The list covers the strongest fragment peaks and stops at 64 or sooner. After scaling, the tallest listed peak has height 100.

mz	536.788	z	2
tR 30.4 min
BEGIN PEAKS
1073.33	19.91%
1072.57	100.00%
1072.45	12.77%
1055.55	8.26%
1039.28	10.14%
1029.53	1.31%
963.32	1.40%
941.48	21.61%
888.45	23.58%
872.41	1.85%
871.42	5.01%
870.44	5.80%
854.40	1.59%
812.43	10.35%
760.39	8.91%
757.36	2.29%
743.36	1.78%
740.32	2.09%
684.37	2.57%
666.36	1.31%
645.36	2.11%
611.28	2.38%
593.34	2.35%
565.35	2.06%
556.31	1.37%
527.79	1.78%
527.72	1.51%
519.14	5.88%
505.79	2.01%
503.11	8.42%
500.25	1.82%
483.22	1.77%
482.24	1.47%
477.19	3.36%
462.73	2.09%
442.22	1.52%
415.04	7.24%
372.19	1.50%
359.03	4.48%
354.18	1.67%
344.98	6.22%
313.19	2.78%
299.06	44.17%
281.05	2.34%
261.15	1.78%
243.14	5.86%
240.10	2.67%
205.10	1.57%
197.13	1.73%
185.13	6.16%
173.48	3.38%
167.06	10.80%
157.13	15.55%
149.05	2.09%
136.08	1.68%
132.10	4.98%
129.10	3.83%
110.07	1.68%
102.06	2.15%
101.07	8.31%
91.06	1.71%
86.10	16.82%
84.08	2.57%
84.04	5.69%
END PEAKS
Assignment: ALQDKQQEL [99%]
Modifications: none
Elemental formula: C45H77N13O17
Bond coverage: 7 of 8
Taxon: Homo sapiens
Residues whose order the peaks leave open: A1-L2
Identified fragments: 132.10 y_1; 261.15 y_2; 645.36 y_5; 760.39 y_6; 888.45 y_7; 185.13 b_2; 313.19 b_3; 556.31 b_5; 684.37 b_6; 812.43 b_7; 941.48 b_8; 243.14 y_2-18; 743.36 y_6-17; 372.19 y_6-17(2+); 870.44 y_7-18; 871.42 y_7-17; 666.36 b_6-18; 462.73 b_8-17(2+); 157.13 a_2; 527.79 prec-18(2+); 1072.57 prec; 500.25 int. QDKQ; 84.04 immonium E-18; 84.08 immonium K-17; 86.10 immonium L/I; 101.07 immonium Q; 102.06 immonium E

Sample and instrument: The analysed material came from Homo sapiens. Experimental condition: run type: fraction series; strain: SK-N-MC expressing HLA-A*02:01; material: cells; health: Ewing sarcoma; treatment: untreated; extract: HLA class I peptides (bb7.2 immunoprecipitation); fraction: 1. Protease treatment was omitted before the peptides were measured. Spectrometer: Orbitrap Fusion.